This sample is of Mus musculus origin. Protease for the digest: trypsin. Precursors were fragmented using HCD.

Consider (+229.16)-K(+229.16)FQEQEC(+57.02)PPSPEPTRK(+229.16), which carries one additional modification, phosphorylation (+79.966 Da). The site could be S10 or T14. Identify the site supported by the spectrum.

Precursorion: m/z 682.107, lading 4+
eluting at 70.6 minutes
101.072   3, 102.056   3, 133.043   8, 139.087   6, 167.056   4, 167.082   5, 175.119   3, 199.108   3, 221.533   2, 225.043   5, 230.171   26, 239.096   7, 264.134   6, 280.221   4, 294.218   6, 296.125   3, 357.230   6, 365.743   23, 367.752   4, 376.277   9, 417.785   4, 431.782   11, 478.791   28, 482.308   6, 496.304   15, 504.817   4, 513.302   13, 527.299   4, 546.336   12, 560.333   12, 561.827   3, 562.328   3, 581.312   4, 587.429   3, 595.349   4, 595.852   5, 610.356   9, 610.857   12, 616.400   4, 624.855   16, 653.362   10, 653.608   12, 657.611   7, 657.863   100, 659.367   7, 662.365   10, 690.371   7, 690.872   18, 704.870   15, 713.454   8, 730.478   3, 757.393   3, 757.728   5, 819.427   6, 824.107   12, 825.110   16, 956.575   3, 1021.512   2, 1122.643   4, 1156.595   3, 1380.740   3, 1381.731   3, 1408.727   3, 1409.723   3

The assignment to S10 agrees with y4++ at 365.743, y6++ at 478.791 and y6+ at 956.575, while the assignment to T14 does not. The modification is located at S10, i.e. (+229.16)-K(+229.16)FQEQEC(+57.02)PPS(+79.97)PEPTRK(+229.16).

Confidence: very strong, 99%
Peak labels: imm. Q (101.072); imm. E (102.056); imm. C(cam) (133.043); tag ion (230.171); b1++ (294.218); y4-NH3++ (357.230); y4++ (365.743); b2++ (367.752); y1+ (376.277); b3++ (431.782); y6++ (478.791); b4++ (496.304); y7-H3PO4++ (513.302); b5++ (560.333); y8-H3PO4++ (561.827); y8-H3PO4++ M+1 (562.328); b1+ (587.429); y9-H3PO4++ (610.356); y9-H3PO4++ M+1 (610.857); y3-NH3+ (616.400); b6++ (624.855); precursor-H3PO4++++ (657.611); y10-H3PO4++ (690.371); b7++ (704.870); y4-NH3+ (713.454); y4+ (730.478); y6+ (956.575); y8-H3PO4+ (1122.643); a7+ (1380.740); b7+ (1408.727); b7+ M+1 (1409.723)